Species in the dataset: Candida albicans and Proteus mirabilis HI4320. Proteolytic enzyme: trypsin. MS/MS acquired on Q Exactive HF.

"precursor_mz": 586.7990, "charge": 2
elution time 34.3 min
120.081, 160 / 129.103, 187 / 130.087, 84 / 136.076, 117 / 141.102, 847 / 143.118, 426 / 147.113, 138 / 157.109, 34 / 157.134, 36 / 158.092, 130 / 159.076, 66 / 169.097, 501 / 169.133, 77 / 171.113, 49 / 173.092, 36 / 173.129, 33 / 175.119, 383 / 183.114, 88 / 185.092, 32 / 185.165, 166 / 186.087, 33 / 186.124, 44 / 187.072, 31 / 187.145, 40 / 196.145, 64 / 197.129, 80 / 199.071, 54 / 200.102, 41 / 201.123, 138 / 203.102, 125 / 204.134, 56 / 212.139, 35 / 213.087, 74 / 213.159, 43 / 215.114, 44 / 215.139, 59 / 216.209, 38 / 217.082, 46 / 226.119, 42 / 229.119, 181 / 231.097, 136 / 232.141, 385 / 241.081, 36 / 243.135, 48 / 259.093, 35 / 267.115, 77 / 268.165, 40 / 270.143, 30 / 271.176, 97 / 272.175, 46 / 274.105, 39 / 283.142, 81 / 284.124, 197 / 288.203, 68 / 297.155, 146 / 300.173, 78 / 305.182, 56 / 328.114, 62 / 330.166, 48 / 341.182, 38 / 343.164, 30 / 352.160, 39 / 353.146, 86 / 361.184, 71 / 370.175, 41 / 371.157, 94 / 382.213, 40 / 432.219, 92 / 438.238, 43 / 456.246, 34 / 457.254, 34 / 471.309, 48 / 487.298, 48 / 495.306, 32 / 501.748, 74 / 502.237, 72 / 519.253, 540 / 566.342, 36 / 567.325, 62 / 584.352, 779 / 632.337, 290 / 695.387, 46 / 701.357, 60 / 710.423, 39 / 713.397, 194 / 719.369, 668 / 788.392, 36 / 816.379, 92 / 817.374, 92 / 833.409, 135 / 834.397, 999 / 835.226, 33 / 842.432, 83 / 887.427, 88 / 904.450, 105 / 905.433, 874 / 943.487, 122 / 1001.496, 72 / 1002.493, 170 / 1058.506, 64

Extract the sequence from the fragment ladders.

In neutral form, the 2+ precursor at m/z 586.7990 has a mass of 1171.583 Da.

Here is the y series, read from the C-terminus and starting from water plus a proton (19.018):
y1 175.119: +156.101 = R
y2 232.141: +57.022 = G
y3 361.184: +129.043 = E
y4 432.219: +71.035 = A
y5 519.253: +87.034 = S
y6 632.337: +113.084 = L/I
y7 719.369: +87.032 = S
y8 834.397: +115.028 = a gap consistent with D
y9 905.433: +71.036 = A
y10 1002.493: +97.060 = P
Mass difference, last y ion to MH+: 170.10 = a gap (could be A + V, or G + L/I, in either order)

b-ion series, N-terminus onward, starting at 1.007 (a proton):
b2 171.113: +170.106 = a gap (could be A + V, or G + L/I, in either order)
b3 268.165: +97.052 = P

These singly charged ions give only part of the sequence: (170.106 Da)PA(115.028 Da)SLSAEGR. Read L as L or I.

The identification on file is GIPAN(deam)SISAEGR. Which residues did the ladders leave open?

The gap of 170.106 is GI, calculated 170.106.
The gap of 115.028 is N(deam), calculated 115.027.
Its calculated mass is 1171.583 Da, and the precursor gives 1171.583.

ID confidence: 99%
Labelled peaks: 175.119 is y1, 232.141 is y2, 361.184 is y3, 432.219 is y4, 519.253 is y5, 632.337 is y6, 719.369 is y7, 834.397 is y8, 905.433 is y9, 1002.493 is y10, 501.748 is y10++, 171.113 is b2, 268.165 is b3, 157.109 is y1-H2O, 158.092 is y1-NH3, 215.114 is y2-NH3, 701.357 is y7-H2O, 816.379 is y8-H2O, 817.374 is y8-NH3, 887.427 is y9-H2O, 143.118 is a2, 141.102 is int. PA-CO, 159.076 is int. SA, 169.097 is int. PA, 173.129 is int. SI-CO, 183.114 is int. SI-H2O, 187.072 is int. AN(deam), 201.123 is int. SI, 274.105 is int. AN(deam)S, 284.124 is int. PAN(deam), 371.157 is int. PAN(deam)S